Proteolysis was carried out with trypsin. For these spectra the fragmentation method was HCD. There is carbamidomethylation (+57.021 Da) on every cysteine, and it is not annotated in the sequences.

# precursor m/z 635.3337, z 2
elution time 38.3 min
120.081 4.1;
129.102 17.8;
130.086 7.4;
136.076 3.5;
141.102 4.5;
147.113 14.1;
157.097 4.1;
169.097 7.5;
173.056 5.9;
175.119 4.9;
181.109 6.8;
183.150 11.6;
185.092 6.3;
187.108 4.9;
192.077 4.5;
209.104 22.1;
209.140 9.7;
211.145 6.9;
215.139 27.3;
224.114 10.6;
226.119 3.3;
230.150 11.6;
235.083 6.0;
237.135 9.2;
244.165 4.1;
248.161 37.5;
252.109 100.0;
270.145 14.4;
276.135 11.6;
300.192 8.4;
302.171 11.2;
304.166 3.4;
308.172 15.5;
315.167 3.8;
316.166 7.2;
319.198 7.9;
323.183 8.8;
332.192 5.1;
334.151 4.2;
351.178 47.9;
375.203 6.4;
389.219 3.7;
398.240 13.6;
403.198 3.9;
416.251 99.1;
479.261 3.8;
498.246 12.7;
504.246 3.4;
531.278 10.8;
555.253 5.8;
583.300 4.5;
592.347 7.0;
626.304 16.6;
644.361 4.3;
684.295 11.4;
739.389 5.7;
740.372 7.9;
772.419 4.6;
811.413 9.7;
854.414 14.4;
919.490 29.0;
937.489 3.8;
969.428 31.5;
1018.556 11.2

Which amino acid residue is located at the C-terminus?
Lysine, symbol K.

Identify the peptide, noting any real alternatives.
- (carb)-AHVFQIDPATK, probability 0.99

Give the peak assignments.
  147.113 y1
  248.161 y2
  319.198 y3
  416.251 y4
  531.278 y5
  644.361 y6
  772.419 y7
  919.490 y8
  1018.556 y9
  252.109 b2
  351.178 b3
  498.246 b4
  626.304 b5
  739.389 b6
  854.414 b7
  129.102 y1-H2O
  130.086 y1-NH3
  230.150 y2-H2O
  302.171 y3-NH3
  398.240 y4-H2O
  224.114 a2
  323.183 a3
  141.102 internal PA-CO
  169.097 internal PA
  209.140 internal HV-CO
  237.135 internal HV
  270.145 internal PAT
  276.135 internal FQ
  375.203 internal VFQ
  389.219 internal FQI
  504.246 internal FQID
  120.081 imm(F)

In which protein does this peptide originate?
Homer protein homolog 3 (HOMER3, Q9NSC5), residues 14 to 24.

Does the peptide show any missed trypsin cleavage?
Zero missed sites.

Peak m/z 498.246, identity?
The peak at m/z 498.246 is the ion b4, which here means the first 4 residues (AHVF), charge 1+.

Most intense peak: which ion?
m/z 252.109 is b2: the first 2 residues (AH), charge 1+.